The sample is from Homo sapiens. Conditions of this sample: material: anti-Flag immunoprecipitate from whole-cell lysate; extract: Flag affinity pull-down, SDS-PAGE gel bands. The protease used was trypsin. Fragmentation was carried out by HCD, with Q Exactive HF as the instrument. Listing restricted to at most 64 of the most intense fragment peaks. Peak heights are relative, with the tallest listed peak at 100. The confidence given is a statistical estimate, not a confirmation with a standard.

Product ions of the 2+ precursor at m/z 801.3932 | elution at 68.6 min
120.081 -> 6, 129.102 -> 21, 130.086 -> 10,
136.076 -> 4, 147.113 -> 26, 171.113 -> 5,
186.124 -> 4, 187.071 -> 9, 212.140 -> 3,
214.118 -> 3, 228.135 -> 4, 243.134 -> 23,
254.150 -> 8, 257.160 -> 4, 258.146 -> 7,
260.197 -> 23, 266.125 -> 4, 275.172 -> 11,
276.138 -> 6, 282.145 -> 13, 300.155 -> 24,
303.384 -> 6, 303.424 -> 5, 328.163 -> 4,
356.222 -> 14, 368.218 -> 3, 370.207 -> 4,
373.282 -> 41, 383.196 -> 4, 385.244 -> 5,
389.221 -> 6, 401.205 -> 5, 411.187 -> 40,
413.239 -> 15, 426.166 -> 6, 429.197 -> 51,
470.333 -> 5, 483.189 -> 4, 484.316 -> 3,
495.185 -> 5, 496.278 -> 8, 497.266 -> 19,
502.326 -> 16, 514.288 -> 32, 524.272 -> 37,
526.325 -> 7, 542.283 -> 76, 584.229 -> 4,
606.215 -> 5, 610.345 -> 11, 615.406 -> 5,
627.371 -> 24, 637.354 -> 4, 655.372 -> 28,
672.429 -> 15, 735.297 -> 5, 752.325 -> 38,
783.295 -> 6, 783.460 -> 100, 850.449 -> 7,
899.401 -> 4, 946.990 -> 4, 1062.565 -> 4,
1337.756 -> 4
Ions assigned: 147.113 (y1), 275.172 (y2), 426.166 (y3), 483.189 (y4), 584.229 (y5), 752.325 (y7), 899.401 (y8), 276.138 (b2), 389.221 (b3), 850.449 (b7), 129.102 (y1-H2O), 130.086 (y1-NH3), 257.160 (y2-H2O), 258.146 (y2-NH3), 735.297 (y7-NH3), 212.140 (b2-CH4SO), 120.081 (Imm-F)
Plausible peptides:
#1 M(+15.99)KLNISFPATGC(+47.98)QK (very likely)
Elemental formula: C67H112N18O23S2 | Calculated mass: 1600.7589 Da | Precursor error: +8.1 ppm | Cleavages seen: 9 of 13 | Protein match: Small ribosomal subunit protein eS6 (RPS6, P62753) | Location: 1-14 | Organism: Homo sapiens | Neutral mass: 1600.772 Da